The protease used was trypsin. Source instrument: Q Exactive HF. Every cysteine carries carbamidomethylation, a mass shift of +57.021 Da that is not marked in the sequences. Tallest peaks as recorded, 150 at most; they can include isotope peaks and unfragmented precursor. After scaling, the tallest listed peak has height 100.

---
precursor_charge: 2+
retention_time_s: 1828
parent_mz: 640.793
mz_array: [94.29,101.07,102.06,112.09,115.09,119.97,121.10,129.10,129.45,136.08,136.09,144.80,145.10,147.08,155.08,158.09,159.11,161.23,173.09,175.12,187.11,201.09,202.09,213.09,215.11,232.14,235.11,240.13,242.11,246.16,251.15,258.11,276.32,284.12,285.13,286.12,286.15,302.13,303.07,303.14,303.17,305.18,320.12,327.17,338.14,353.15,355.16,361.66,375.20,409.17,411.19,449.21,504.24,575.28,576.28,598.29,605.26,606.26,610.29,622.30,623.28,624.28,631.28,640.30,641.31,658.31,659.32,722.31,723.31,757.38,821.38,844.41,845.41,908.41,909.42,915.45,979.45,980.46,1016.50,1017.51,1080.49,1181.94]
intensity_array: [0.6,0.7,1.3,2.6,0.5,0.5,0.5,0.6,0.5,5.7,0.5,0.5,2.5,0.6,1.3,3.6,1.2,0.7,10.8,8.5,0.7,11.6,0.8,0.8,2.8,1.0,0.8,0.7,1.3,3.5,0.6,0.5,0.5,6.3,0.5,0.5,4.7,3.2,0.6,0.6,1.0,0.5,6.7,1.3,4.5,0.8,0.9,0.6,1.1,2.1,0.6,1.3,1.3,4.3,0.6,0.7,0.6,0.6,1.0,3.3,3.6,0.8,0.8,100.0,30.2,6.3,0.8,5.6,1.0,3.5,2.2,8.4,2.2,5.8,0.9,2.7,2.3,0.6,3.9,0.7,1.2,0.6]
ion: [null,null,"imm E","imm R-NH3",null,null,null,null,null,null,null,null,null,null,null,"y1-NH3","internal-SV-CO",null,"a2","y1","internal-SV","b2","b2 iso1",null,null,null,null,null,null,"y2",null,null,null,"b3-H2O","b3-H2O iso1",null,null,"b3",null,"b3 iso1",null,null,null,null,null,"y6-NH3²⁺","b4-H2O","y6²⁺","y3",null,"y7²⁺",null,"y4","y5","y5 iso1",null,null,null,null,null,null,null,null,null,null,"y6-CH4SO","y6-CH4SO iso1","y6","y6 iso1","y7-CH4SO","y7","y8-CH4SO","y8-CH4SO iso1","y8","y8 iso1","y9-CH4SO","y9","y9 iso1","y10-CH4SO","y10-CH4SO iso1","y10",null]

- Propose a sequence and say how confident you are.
  AETASVM[Oxidation]AEEAR
ID confidence: very high
Lower-ranked matches: n/a

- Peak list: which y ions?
  y1, y2, y3, y4, y5, y6, y7, y8, y9 and y10.

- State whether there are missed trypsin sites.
  No, none.